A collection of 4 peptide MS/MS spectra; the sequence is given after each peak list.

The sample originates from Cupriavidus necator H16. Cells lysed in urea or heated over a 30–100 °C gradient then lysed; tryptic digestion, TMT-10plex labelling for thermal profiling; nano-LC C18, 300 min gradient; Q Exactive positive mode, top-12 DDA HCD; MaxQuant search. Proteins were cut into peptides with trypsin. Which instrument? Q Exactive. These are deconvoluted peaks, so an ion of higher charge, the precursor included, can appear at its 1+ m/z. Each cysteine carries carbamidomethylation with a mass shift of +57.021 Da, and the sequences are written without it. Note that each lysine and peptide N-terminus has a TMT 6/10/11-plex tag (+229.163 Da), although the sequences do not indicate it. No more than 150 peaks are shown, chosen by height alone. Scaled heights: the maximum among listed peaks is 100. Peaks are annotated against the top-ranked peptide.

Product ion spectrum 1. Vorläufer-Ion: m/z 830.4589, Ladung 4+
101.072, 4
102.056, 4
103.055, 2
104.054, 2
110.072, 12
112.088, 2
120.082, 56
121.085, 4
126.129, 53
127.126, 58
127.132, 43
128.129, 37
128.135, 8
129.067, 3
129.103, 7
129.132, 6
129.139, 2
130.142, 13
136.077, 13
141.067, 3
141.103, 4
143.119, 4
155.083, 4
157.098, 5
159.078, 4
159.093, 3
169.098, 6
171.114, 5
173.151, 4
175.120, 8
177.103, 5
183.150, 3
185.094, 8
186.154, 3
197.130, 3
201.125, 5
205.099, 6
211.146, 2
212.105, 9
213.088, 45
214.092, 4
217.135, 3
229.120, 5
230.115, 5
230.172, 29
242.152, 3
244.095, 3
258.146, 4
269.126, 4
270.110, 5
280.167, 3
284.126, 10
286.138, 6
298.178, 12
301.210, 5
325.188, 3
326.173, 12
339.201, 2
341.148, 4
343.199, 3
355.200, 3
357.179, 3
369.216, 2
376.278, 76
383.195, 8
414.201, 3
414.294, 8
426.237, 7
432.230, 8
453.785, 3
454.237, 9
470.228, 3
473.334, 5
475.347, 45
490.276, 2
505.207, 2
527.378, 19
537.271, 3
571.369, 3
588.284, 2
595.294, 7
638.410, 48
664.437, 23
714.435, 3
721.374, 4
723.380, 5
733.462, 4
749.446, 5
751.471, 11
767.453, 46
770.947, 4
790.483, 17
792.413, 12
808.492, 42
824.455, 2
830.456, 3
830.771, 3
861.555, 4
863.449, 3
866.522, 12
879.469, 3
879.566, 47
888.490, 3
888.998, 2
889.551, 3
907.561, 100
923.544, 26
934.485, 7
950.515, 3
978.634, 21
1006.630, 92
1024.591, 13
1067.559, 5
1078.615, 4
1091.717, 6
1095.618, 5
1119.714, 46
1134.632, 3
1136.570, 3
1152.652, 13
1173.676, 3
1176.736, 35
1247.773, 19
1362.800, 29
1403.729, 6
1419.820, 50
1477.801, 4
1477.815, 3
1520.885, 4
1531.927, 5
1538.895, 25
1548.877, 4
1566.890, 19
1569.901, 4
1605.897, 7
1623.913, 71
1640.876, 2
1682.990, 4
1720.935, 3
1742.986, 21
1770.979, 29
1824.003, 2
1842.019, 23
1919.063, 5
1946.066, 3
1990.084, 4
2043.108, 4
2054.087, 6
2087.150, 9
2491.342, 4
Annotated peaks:
101.072  GA-CO internal
102.056  imm. E
110.072  imm. H
120.082  imm. F
121.085  imm. F isotope
126.129  tag reporter
127.126  tag reporter
127.132  tag reporter
128.129  tag reporter
128.135  tag reporter
129.067  GA internal
129.103  GV-CO internal
129.132  tag reporter
129.139  tag reporter
130.142  tag reporter
136.077  imm. Y
141.067  TG-H2O internal
141.103  AP-CO internal
143.119  IG-CO internal
157.098  GV internal
159.078  TG internal
169.098  AP internal
171.114  IG internal
177.103  GF-CO internal
185.094  PD-CO internal
201.125  DI-CO internal
205.099  GF internal
212.105  GAT-H2O internal
213.088  PD internal
214.092  PD internal isotope
229.120  DI internal
230.115  GAT internal
230.172  cleaved tag
242.152  IGA internal
244.095  GAD internal
258.146  TGV internal
284.126  APD internal
301.210  b1
326.173  PDI internal
343.199  SGVV internal
357.179  IGAD internal
376.278  y1
383.195  PDIG internal
414.294  b2
475.347  y2
527.378  b3
638.410  y3
664.437  b4
733.462  b5-H2O
749.446  y4-H2O
751.471  b5
767.453  y4
790.483  b6-H2O
808.492  b6
866.522  y5
879.566  a7
889.551  b7-H2O
907.561  b7
923.544  y6
950.515  y16²⁺
978.634  a8
1006.630  b8
1024.591  y7
1091.717  a9
1119.714  b9
1134.632  y9-H2O
1152.652  y9
1176.736  b10
1247.773  b11
1362.800  b12
1419.820  b13
1477.815  y12
1538.895  a14
1566.890  b14
1605.897  b15-H2O
1623.913  b15
1742.986  a16
1770.979  b16
1824.003  b17-H2O
1842.019  b17
2054.087  b19
Proposed sequence: AILHSGVVIGADGFGFAPDIGATGVEYVK
Confidence: 0.99
Calculated mass: 3317.8066 Da; Organism: Cupriavidus necator

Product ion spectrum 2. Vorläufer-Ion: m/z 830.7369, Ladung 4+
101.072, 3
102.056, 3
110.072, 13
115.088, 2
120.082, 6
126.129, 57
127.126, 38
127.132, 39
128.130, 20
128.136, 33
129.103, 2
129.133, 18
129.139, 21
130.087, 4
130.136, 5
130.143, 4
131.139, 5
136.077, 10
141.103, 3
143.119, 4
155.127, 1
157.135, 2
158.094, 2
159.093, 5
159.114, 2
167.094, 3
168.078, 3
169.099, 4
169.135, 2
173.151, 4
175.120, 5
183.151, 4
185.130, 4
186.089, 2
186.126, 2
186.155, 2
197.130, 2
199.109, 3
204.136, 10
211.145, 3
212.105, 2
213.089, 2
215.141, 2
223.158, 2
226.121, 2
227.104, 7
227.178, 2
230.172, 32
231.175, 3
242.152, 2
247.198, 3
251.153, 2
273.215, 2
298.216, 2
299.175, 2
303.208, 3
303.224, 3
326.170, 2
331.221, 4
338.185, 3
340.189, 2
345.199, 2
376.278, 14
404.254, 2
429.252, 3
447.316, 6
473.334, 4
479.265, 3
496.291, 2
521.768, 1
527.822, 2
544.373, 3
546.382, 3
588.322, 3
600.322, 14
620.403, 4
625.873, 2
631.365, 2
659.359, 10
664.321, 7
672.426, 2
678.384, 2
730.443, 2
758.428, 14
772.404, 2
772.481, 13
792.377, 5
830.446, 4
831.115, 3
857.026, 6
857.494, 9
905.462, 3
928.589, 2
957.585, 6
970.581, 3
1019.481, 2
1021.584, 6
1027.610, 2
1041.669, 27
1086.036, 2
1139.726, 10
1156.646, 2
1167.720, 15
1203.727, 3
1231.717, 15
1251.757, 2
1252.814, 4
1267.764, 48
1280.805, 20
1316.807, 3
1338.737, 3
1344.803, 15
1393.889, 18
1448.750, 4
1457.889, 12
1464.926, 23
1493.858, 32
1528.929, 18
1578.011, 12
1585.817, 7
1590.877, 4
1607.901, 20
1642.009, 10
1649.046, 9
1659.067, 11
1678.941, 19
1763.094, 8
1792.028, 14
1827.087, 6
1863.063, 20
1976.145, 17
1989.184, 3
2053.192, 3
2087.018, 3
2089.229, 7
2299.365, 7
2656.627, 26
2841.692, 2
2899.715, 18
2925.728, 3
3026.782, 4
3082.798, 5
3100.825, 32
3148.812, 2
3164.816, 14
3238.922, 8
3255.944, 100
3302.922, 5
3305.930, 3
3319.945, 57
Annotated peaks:
102.056  imm. E
126.129  tag reporter
127.126  tag reporter
127.132  tag reporter
128.130  tag reporter
128.136  tag reporter
129.133  tag reporter
129.139  tag reporter
130.136  tag reporter
130.143  tag reporter
131.139  tag reporter
230.172  cleaved tag
231.175  cleaved tag isotope
298.216  ILA internal
299.175  LAN internal
303.224  a1
326.170  PEV internal
331.221  b1
340.189  PEI internal
376.278  y1
447.316  y2
496.291  PEIR internal
546.382  y3
600.322  b4-CH4SO
625.873  y9-NH3²⁺
664.321  b4
772.481  y5
857.026  b12²⁺
928.589  y6
957.585  b5-CH4SO
1021.584  b5
1041.669  y7
1167.720  b7-CH4SO
1203.727  a7
1231.717  b7
1267.764  y9
1280.805  b8-CH4SO
1316.807  a8
1344.803  b8
1393.889  b9-CH4SO
1457.889  b9
1464.926  b10-CH4SO
1493.858  y11
1528.929  b10
1578.011  b11-CH4SO
1590.877  y12-NH3
1607.901  y12
1642.009  b11
1649.046  b12-CH4SO
1678.941  y13
1763.094  b13-CH4SO
1792.028  y14
1827.087  b13
1863.063  y15
1976.145  y16
1989.184  b15-CH4SO
2053.192  b15
2089.229  y17
2299.365  y19
2656.627  y20
2925.728  y23-CH4SO
3319.945  parent
Proposed sequence: TM[Oxidation]ADKPIILALANPEPEIRPEVAK
Confidence: 0.99
Calculated mass: 3318.9194 Da; Organism: Cupriavidus necator

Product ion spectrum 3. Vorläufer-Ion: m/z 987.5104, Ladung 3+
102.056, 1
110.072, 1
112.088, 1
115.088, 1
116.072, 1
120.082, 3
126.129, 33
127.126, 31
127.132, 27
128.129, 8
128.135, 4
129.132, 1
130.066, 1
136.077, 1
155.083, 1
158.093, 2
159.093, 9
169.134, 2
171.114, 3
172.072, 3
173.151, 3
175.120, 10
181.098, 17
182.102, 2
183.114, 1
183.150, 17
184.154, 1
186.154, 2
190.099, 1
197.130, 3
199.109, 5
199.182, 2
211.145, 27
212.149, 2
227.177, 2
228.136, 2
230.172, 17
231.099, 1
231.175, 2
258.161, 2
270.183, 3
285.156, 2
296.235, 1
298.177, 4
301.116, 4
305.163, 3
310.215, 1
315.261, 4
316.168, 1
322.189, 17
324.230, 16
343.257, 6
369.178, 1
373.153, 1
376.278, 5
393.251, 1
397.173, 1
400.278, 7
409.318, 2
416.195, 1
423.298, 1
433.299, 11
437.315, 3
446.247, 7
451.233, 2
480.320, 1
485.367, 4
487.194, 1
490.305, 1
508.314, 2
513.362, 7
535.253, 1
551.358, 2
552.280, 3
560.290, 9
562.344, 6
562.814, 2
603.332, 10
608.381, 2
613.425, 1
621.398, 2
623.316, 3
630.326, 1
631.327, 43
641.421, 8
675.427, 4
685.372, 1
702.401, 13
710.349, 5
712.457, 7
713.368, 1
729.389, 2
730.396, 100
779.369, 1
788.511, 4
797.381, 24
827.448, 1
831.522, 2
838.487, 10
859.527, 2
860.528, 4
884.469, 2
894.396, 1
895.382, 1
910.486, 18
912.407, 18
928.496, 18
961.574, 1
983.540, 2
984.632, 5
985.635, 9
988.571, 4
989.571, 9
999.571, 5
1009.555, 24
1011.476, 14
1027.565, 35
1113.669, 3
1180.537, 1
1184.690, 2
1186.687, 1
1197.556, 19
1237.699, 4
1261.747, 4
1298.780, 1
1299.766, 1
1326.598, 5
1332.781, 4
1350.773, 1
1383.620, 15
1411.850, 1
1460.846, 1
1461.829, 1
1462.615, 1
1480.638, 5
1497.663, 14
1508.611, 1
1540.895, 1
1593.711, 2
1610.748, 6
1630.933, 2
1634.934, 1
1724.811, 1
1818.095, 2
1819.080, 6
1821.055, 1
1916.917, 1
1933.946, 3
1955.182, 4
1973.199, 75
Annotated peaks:
102.056  imm. E
112.088  imm. R-NH3
120.082  imm. F
126.129  tag reporter
127.126  tag reporter
127.132  tag reporter
128.129  tag reporter
128.135  tag reporter
129.132  tag reporter
158.093  y1-NH3
159.093  imm. W
169.134  VP-CO internal
171.114  AV internal
172.072  NG internal
175.120  y1
181.098  PT-H2O internal
182.102  PT-H2O internal isotope
183.150  PL-CO internal
184.154  PL-CO internal isotope
197.130  VP internal
199.109  PT internal
199.182  LL-CO internal
211.145  PL internal
212.149  PL internal isotope
227.177  LL internal
228.136  IN internal
230.172  cleaved tag
231.099  TE internal
231.175  cleaved tag isotope
285.156  NAV internal
298.177  VPT internal
301.116  DNA internal
305.163  y2-NH3
310.215  VPL internal
322.189  y2
324.230  PLL internal
373.153  GEW internal
423.298  VPLL internal
437.315  PLLI internal
446.247  b2
451.233  y3
487.194  NGEW internal
508.314  PTVPL internal
535.253  y4-NH3
551.358  PLLIN internal
552.280  y4
560.290  b3
603.332  a4
608.381  PLLING internal
621.398  PTVPLL internal
623.316  y5
631.327  b4
702.401  a5
710.349  y6
713.368  b5-NH3
730.396  b5
779.369  y7-H2O
797.381  y7
827.448  b6
894.396  y8-H2O
895.382  y8-NH3
910.486  b7-H2O
912.407  y8
928.496  b7
999.571  a8
1009.555  b8-H2O
1011.476  y9
1027.565  b8
1180.537  y10-NH3
1197.556  y10
1237.699  b10
1326.598  y11
1332.781  b11-H2O
1383.620  y12
1480.638  y13-NH3
1497.663  y13
1593.711  y14-NH3
1610.748  y14
1634.934  b14
Proposed sequence: TDNAVPTVPLLINGEWVDSSATEFR
Confidence: 0.99
Calculated mass: 2959.5130 Da; Organism: Cupriavidus necator

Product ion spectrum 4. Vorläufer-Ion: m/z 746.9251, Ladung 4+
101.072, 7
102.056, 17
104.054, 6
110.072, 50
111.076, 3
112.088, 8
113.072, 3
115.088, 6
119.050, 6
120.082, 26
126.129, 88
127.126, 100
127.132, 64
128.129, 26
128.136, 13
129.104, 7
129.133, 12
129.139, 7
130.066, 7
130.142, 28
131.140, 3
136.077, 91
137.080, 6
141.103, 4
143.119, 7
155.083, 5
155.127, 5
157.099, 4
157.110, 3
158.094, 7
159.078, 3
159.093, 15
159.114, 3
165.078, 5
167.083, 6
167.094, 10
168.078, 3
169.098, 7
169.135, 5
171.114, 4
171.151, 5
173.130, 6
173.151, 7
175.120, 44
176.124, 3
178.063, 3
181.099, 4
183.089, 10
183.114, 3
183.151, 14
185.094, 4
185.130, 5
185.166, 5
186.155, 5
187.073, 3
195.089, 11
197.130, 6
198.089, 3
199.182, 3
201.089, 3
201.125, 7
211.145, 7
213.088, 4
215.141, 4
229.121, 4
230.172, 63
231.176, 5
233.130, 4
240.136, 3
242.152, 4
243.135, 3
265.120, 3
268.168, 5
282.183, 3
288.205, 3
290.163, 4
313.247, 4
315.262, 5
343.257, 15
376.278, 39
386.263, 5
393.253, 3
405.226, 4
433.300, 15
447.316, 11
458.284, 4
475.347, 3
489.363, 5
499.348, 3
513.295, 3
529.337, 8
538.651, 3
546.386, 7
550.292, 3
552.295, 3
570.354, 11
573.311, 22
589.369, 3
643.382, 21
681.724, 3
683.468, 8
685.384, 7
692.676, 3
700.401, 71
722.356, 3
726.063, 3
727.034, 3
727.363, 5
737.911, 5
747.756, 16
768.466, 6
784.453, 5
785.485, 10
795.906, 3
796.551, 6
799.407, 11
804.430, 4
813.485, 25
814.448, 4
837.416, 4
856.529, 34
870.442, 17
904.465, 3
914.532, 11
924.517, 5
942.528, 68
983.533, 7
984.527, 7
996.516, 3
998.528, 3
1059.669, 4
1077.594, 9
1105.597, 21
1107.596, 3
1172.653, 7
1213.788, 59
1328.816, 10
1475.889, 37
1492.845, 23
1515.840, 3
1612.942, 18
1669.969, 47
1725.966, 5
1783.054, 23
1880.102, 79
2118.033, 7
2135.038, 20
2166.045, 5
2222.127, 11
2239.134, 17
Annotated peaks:
102.056  imm. E
110.072  imm. H
111.076  imm. H isotope
112.088  imm. R-NH3
120.082  imm. F
126.129  tag reporter
127.126  tag reporter
127.132  tag reporter
128.129  tag reporter
128.136  tag reporter
129.133  tag reporter
129.139  tag reporter
130.142  tag reporter
131.140  tag reporter
136.077  imm. Y
137.080  imm. Y isotope
141.103  PA-CO internal
143.119  GI-CO internal
157.110  y1-H2O
158.094  y1-NH3
159.093  imm. W
167.094  GH-CO internal
169.098  PA internal
171.114  GI internal
173.130  VT-CO internal
175.120  y1
176.124  y1 isotope
183.114  VT-H2O internal
183.151  PL-CO internal
195.089  GH internal
197.130  TL-H2O internal
201.125  VT internal
211.145  PL internal
215.141  TL internal
230.172  cleaved tag
231.176  cleaved tag isotope
243.135  IE internal
268.168  PLG internal
315.262  a1
343.257  b1
405.226  PLGH internal
529.337  b2
552.295  PLGHF internal
589.369  y5
643.382  b3
681.724  y16³⁺
700.401  b4
813.485  b5
856.529  y8
914.532  a6
924.517  b6-H2O
942.528  b6
1077.594  y17-H2O²⁺
1105.597  b7
1213.788  y9
1328.816  y10
1475.889  y11
1492.845  parent²⁺
1612.942  y12
1669.969  y13
1783.054  y14
1880.102  y15
Proposed sequence: LWNGIEYPLGHFDKPAVTLTVR
Confidence: 0.98
Calculated mass: 2983.6689 Da; Organism: Cupriavidus necator